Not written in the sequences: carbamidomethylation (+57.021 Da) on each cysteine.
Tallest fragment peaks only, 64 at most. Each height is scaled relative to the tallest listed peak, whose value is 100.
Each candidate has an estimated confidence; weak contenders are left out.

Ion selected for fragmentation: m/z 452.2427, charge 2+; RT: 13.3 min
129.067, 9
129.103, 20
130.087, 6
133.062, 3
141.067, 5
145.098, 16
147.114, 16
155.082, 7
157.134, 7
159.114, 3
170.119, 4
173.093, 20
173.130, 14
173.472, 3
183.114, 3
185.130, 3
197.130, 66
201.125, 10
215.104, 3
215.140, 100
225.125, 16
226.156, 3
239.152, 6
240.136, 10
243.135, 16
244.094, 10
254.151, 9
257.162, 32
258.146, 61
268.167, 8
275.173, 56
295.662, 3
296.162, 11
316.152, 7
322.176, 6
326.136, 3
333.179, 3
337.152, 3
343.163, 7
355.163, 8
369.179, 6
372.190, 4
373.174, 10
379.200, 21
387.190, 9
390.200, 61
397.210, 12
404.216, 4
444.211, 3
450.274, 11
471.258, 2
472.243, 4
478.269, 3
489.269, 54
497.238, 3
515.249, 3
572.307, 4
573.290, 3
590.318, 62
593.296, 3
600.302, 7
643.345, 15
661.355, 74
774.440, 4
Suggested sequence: ELATVDQK (confident)
Modified residues: none; Chemical formula: C38H66N10O15; Calculated monoisotopic mass: 902.4709 Da; Bonds covered: 7 of 7; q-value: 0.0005; Order not fixed by the main ion series: none
Peak labels: 129.103 is y1-H2O, 130.087 is y1-NH3, 145.098 is int. AT-CO, 147.114 is y1, 155.082 is int. AT-H2O, 157.134 is int. LA-CO, 173.093 is int. AT, 173.130 is int. TV-CO, 183.114 is int. TV-H2O, 185.130 is int. LA, 201.125 is int. TV, 215.104 is int. VD, 215.140 is a2, 225.125 is b2-H2O, 243.135 is b2, 244.094 is int. DQ, 257.162 is y2-H2O, 258.146 is y2-NH3, 275.173 is y2, 295.662 is y5++, 296.162 is b3-H2O, 316.152 is int. TVD, 322.176 is y6-H2O++, 343.163 is int. VDQ, 372.190 is y3-H2O, 373.174 is y3-NH3, 387.190 is int. ATVD, 390.200 is y3, 397.210 is b4-H2O, 444.211 is int. TVDQ, 471.258 is y4-H2O, 472.243 is y4-NH3, 489.269 is y4, 572.307 is y5-H2O, 573.290 is y5-NH3, 590.318 is y5, 643.345 is y6-H2O, 661.355 is y6, 774.440 is y7

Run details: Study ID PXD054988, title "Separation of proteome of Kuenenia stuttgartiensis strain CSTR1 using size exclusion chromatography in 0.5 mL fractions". The sample originates from Candidatus Kuenenia stuttgartensis. Cell extract of the anammox bacterium Kuenenia stuttgartiensis strain CSTR1 was separated by size exclusion chromatography into 0.5 mL fractions. Each fraction and the crude extract were analysed by shotgun proteomics to map protein elution profiles. Recorded for this sample: run type: fraction series; strain: CSTR1; material: cell extract; extract: size exclusion fraction F17 (0.5 mL); fraction: F17. The peptides result from digestion with trypsin. The measurements used Orbitrap Fusion as the mass spectrometer and HCD for fragmentation.